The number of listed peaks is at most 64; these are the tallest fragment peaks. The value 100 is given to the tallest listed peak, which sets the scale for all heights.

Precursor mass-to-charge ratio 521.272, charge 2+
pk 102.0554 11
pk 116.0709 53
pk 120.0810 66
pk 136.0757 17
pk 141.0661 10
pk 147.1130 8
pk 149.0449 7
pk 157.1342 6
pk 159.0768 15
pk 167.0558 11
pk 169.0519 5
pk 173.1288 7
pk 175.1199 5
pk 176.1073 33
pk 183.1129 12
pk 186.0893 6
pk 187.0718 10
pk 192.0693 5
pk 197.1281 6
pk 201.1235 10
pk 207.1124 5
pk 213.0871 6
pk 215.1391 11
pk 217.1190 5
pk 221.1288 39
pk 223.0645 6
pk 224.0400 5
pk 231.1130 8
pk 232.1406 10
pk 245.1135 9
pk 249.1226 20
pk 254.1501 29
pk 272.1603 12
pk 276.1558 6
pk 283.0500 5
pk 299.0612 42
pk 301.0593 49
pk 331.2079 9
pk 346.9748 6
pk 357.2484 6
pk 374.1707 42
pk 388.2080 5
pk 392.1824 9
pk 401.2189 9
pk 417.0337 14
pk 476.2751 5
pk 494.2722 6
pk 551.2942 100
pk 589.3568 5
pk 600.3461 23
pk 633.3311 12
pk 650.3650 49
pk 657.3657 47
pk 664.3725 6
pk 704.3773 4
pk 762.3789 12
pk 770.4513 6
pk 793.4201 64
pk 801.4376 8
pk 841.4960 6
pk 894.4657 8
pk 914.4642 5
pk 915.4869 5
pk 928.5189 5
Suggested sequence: FTE(+14.02)VGYVGR
Match confidence: 90%
Modified residues: methylation on E3; Chemical formula: C48H72N12O14; Theoretical neutral mass: 1040.5291 Da; Bonds covered: 8 of 8; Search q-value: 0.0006; Protein match: ATP-dependent protease ATPase subunit ClpY (clpY, P39778); Species: Bacillus subtilis
Assigned peaks: y5+ = 551.2942, imm F = 120.0810, y7+ = 793.4201, y6+ = 650.3650, b3-H2O+ = 374.1707, a2+ = 221.1288, b2+ = 249.1226, imm Y = 136.0757, y6-NH3+ = 633.3311, y2+ = 232.1406, y3+ = 331.2079, int. TE(+14.02) = 245.1135, b3+ = 392.1824, y8+ = 894.4657, b2-H2O+ = 231.1130, y5++ = 276.1558, y4+ = 494.2722, y7-H2O++ = 388.2080, int. TE(+14.02)-CO = 217.1190, y1+ = 175.1199

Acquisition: The origin of the sample is Bacillus subtilis subsp. subtilis str. 168. Sample details: strain: 168. For digestion, trypsin was used. Measurements were performed with Q Exactive as the instrument.